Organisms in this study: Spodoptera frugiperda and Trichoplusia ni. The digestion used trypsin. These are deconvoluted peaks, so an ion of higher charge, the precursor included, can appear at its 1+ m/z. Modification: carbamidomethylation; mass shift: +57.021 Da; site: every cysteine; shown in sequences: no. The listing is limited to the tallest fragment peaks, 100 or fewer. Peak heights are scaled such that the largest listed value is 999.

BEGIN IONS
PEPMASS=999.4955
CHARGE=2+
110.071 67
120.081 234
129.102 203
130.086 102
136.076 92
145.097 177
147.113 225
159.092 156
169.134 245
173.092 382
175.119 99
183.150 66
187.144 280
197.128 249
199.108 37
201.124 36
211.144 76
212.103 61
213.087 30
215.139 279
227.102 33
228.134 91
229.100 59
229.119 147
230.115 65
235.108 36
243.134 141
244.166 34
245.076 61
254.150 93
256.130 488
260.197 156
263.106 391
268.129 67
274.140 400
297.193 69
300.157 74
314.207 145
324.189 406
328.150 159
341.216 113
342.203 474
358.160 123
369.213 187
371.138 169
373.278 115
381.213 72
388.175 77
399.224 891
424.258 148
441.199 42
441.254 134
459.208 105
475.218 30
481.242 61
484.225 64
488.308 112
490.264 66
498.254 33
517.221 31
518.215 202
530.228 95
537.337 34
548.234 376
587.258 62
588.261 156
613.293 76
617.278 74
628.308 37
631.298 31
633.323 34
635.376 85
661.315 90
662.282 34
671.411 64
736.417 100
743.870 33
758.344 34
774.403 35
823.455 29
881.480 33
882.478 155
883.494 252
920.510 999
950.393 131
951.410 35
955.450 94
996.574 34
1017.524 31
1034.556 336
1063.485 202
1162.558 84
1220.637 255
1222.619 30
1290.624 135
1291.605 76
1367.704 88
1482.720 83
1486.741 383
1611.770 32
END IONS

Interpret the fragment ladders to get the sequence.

With m/z 999.4955 and charge 2+, the precursor has a neutral mass of 1996.976 Da.

The y-ion series, read from the C-terminus, with a start of 19.018 (water plus a proton):
y1 147.113: +128.095 = K
y2 260.197: +113.084 = L/I
y3 373.278: +113.081 = L/I
y4 488.308: +115.030 = D
y5 635.376: +147.068 = F
y6 736.417: +101.041 = T
y7 823.455: +87.038 = S
y8 920.510: +97.055 = P
y9 1034.556: +114.046 = N
y10 1220.637: +186.081 = W
y11 1367.704: +147.067 = F
y12 1482.720: +115.016 = D
y13 1611.770: +129.050 = E
Subtracting the last y ion from MH+: 386.21 = a gap (residues unknown)

b series, read from the N-terminus, starting from a proton (1.007):
b2 173.092: +172.085 = perhaps A + T (order unknown)
b3 274.140: +101.048 = T
b 631.298: +357.158 = a gap (residues unknown)

Joining the ladders at b 274.140 and y 1611.770: 113.08 = L/I

Sequence with mass gaps: [172.085]TLEDFWNPSTFDLLK. L = Leu or Ile.

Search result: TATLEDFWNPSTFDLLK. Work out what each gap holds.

172.085: TA, 172.085 by calculation
The peptide's calculated mass is 1996.978 Da.

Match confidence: 99%
Ions assigned: y_8 (920.510), b_3-H2O (256.130), internal DLL (342.203), b_3 (274.140), b_2 (173.092), internal PSTFD (548.234), y_9 (1034.556), y_10 (1220.637), Imm-F (120.081), y_1 (147.113), y_1-H2O (129.102), b_4-H2O (369.213), a_2 (145.097), y_2 (260.197), Imm-W (159.092), internal LED (358.160), y_3 (373.278), y_4 (488.308), internal TLED (459.208), y_1-NH3 (130.086), y_6 (736.417), internal PSTFDL (661.315), y_11 (1367.704), y_5 (635.376), y_12 (1482.720), b_5-H2O (498.254), y_13 (1611.770), b_6 (631.298), y_9-NH3 (1017.524), y_7 (823.455)